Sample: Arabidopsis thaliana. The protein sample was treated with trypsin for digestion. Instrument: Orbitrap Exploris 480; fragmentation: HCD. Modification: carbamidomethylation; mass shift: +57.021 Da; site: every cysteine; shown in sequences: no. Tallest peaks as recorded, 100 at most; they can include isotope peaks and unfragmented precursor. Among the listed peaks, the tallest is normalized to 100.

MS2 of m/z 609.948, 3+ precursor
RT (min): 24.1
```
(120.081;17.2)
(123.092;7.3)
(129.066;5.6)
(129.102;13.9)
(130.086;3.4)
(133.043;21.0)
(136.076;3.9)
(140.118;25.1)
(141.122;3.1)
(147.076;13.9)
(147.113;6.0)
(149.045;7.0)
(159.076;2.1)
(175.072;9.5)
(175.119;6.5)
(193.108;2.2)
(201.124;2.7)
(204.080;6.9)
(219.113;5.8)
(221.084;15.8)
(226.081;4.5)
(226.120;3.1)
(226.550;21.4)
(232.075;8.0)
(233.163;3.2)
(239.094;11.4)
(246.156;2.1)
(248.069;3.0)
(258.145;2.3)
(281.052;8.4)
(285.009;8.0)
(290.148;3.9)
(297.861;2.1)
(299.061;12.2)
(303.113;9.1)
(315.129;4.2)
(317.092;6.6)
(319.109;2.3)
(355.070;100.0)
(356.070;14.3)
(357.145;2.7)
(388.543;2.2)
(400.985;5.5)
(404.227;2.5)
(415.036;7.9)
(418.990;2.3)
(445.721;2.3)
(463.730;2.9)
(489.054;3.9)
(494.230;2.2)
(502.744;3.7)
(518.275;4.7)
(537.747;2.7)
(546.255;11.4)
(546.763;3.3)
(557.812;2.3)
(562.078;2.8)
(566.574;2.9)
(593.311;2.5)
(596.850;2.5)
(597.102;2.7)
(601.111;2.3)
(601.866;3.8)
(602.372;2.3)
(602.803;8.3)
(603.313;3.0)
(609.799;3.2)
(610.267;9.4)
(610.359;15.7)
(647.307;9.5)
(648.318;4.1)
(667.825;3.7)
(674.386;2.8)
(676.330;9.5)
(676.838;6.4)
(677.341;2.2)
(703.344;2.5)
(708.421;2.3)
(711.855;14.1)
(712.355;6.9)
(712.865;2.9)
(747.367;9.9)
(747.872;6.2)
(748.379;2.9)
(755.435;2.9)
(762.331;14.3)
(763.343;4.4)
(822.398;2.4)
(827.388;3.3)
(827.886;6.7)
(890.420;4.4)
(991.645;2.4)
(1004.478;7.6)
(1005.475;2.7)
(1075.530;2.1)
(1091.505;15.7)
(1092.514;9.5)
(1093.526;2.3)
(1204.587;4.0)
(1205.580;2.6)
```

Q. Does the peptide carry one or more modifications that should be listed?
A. No reportable modification.

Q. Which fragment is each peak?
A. 175.12 [y1], 246.16 [y2], 404.23 [y4], 518.28 [y5], 647.31 [y6], 762.33 [y7], 890.42 [y8], 445.72 [y8++], 1004.48 [y9], 502.74 [y9++], 1091.51 [y10], 546.26 [y10++], 1204.59 [y11], 602.80 [y11++], 676.33 [y12++], 711.86 [y13++], 747.37 [y14++], 827.39 [y15++], 175.07 [b2], 494.23 [y9-NH3++], 537.75 [y10-NH3++], 667.83 [y12-NH3++], 703.34 [y13-NH3++], 317.09 [b3-H2O], 147.08 [a2], 290.15 [int. AAF], 303.11 [int. CAA], 319.11 [int. SCA], 120.08 [imm F], 133.04 [imm C(cam)], 712.36 [y13++ iso1], 747.87 [y14++ iso1], 748.38 [y14++ iso2], 1005.48 [y9 iso1], 1092.51 [y10 iso1], 1093.53 [y10 iso2]

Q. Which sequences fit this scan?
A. SSCAAFLSNKDENSAAR (99%)

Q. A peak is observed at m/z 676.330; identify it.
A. m/z 676.330 is y12++: the last 12 residues (FLSNKDENSAAR), charge 2+.